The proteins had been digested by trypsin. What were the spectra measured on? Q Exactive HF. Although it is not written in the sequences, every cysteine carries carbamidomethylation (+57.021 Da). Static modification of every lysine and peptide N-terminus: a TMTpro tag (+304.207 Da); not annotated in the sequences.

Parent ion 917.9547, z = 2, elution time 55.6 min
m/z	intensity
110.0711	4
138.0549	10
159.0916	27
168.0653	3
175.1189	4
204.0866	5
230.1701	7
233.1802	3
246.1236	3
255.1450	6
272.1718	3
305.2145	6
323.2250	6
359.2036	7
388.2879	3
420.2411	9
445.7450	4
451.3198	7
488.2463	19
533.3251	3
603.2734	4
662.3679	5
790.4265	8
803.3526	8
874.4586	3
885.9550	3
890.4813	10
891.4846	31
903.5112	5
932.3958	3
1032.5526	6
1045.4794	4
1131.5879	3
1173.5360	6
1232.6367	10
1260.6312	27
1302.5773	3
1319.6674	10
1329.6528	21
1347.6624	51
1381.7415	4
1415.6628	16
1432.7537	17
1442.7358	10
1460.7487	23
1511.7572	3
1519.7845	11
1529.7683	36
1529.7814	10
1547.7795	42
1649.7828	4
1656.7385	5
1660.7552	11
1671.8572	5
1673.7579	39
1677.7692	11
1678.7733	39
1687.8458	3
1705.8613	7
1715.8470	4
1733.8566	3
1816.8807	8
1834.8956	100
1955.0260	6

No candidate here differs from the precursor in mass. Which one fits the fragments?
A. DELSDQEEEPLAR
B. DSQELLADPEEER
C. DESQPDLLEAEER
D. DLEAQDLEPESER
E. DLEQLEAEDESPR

E - DLEQLEAEDESPR. Matched fragment ions of the b and y series: 6 for A, 4 for B, 4 for C, 8 for D and 19 for E.

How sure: 99%
Peak identities: {"y1": 175.1189, "y2": 272.1718, "y3": 359.2036, "y4": 488.2463, "y5": 603.2734, "y7": 803.3526, "y8": 932.3958, "y9": 1045.4794, "y10": 1173.5360, "y11": 1302.5773, "y12": 1415.6628, "b1": 420.2411, "b2": 533.3251, "b3": 662.3679, "b4": 790.4265, "b5": 903.5112, "b6": 1032.5526, "b8": 1232.6367, "b9": 1347.6624, "y2-NH3": 255.1450, "b9-H2O": 1329.6528, "a9": 1319.6674, "parent": 1834.8956, "cleaved tag": 305.2145}